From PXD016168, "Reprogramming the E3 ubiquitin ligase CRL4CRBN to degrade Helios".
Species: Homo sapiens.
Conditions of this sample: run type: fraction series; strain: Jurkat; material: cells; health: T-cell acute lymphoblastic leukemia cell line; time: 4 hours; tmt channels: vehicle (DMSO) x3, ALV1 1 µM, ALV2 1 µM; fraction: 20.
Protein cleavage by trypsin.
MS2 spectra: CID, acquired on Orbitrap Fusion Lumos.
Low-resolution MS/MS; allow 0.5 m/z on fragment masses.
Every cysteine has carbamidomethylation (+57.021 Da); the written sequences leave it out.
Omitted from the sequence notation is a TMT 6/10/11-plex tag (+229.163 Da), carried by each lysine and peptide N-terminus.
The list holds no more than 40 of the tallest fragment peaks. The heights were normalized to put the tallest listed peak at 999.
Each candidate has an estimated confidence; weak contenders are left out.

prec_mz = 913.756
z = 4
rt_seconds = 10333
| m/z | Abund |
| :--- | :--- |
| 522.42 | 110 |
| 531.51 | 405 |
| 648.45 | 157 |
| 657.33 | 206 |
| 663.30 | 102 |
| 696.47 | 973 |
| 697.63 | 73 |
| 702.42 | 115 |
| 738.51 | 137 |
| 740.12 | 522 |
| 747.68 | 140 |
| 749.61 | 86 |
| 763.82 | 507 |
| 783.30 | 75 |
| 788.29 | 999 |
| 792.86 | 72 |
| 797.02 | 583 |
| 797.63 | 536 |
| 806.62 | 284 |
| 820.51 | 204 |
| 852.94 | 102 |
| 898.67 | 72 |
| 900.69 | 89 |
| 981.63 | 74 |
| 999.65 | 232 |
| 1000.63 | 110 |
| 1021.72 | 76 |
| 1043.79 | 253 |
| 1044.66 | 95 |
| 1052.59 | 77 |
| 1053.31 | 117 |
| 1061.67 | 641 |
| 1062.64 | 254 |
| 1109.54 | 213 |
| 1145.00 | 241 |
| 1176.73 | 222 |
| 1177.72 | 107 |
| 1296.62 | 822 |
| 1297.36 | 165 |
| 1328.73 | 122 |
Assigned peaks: {"648.45": "y4", "749.61": "y5", "806.62": "y6", "1061.67": "y9", "531.51": "y9²⁺", "1176.73": "y10", "747.68": "b11²⁺", "797.02": "b12²⁺", "1052.59": "b17²⁺", "1109.54": "b18²⁺", "1145.00": "b19²⁺", "1296.62": "b22²⁺", "1021.72": "y19-H2O²⁺", "696.47": "b4-NH3", "1043.79": "b17-H2O²⁺ or y9-H2O", "697.63": "b4-NH3 M+1", "1062.64": "y9 M+1", "1177.72": "y10 M+1"}
Proposed peptides:
1) NQQLHTVTLQTVPLTTVIASTDPSAGTGSQK - 0.90
Modifications: only the fixed ones; Elemental formula: C152[13C]8H269N41[15N]2O53; Explained intensity: 54%; Bond coverage: 10 of 30; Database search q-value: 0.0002; Protein: ETS-related transcription factor Elf-1 (ELF1, P32519); Residues: 435-465; Observed mass: 3650.995 Da; Order not fixed by the main ion series: N1-T11, P13-V17, S20-T21, P23-A25, G28-K31